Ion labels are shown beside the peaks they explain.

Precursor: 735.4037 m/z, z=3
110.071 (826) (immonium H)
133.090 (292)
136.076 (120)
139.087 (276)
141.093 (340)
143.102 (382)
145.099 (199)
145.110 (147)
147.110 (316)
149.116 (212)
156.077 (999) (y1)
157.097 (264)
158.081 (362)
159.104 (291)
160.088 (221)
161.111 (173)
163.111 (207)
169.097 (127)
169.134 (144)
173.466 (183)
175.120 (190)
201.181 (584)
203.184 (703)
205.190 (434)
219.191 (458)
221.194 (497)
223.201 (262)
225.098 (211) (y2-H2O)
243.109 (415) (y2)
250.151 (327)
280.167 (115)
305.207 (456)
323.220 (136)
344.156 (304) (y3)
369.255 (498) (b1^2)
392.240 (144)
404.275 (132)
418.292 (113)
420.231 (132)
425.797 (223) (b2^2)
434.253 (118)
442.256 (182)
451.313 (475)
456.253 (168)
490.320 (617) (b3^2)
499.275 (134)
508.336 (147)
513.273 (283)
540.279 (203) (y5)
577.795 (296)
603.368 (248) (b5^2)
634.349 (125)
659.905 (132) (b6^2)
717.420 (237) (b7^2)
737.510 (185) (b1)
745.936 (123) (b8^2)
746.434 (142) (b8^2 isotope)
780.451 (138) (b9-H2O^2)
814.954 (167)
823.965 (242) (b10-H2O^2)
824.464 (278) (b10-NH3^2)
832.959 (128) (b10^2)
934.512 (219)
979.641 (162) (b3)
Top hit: [iTRAQ8plex]-K[iTRAQ8plex]IEPELDGSSPVTSH (confidence 99%)
Cleavage: one end was not made by the enzyme

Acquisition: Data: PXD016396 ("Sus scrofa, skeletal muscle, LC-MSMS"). Organism: Sus scrofa domesticus. Conditions of this sample: run type: fraction series; strain: Duroc x Landrace x Large White crossbred; material: longissimus dorsi skeletal muscle; multiplexed diets: control (1.31% lysine), lysine deficiency (0.83% lysine), lysine rescue, pooled reference; fraction: 8. Proteins were digested with trypsin. How were the spectra acquired? On Orbitrap Fusion, using HCD.